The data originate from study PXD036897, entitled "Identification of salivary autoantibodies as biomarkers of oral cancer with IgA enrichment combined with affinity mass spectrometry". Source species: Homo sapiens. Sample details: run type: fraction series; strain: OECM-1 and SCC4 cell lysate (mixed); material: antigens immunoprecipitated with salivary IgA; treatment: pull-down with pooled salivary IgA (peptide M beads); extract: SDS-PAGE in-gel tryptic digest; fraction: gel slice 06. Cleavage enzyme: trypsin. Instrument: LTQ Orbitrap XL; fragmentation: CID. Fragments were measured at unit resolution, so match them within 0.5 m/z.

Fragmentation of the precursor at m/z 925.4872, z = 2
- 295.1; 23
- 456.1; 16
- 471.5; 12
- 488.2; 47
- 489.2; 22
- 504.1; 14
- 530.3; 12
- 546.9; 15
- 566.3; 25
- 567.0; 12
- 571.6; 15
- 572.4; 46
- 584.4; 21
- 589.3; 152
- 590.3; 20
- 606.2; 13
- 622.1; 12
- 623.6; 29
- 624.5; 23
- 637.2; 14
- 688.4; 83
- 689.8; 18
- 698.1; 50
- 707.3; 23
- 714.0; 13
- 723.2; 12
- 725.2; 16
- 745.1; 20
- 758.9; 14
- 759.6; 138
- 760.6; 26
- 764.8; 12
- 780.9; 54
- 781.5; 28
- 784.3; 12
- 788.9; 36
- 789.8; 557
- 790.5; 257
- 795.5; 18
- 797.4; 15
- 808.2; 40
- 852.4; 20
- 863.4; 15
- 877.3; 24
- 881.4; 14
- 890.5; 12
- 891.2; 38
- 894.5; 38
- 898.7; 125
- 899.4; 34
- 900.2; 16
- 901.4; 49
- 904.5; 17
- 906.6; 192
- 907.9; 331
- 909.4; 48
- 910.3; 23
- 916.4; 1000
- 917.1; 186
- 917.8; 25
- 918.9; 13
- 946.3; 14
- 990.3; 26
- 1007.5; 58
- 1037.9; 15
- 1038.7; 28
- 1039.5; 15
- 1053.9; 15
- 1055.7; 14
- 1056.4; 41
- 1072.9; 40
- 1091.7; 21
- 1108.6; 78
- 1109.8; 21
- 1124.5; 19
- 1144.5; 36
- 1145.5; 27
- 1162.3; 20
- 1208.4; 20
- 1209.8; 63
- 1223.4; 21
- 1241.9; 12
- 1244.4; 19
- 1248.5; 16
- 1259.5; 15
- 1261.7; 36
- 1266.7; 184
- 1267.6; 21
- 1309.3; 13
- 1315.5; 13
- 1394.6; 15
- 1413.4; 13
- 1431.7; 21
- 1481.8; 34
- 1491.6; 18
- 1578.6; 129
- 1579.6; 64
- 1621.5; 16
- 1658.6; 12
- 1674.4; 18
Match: QE[+14.0157]PSQGTTTFAVTSILR
Posterior probability: 90%
Modifications: methylation on E2
Protein: Immunoglobulin heavy constant alpha 1 (IGHA1, P01876)
Position in protein: 283-299
Species: Homo sapiens
Observed mass: 1848.960 Da
Fragment ions: y4 488.2 | y5 589.3 | y6 688.4 | y7 759.6 | y8 906.6 | y9 1007.5 | y10 1108.6 | y11 1209.8 | y12 1266.7 | y13²⁺ 698.1 | y14 1481.8 | y15 1578.6 | y15²⁺ 789.8 | b5 584.4 | b11 1162.3 | b12 1261.7 | y5-NH3 572.4 | b5-H2O 566.3 | b11-H2O 1144.5 | b14-H2O 1431.7 | prec-H2O²⁺ 916.4 | y5 13C 590.3 | y7 13C 760.6 | y10 13C 1109.8 | y12 13C 1267.6 | y15 13C 1579.6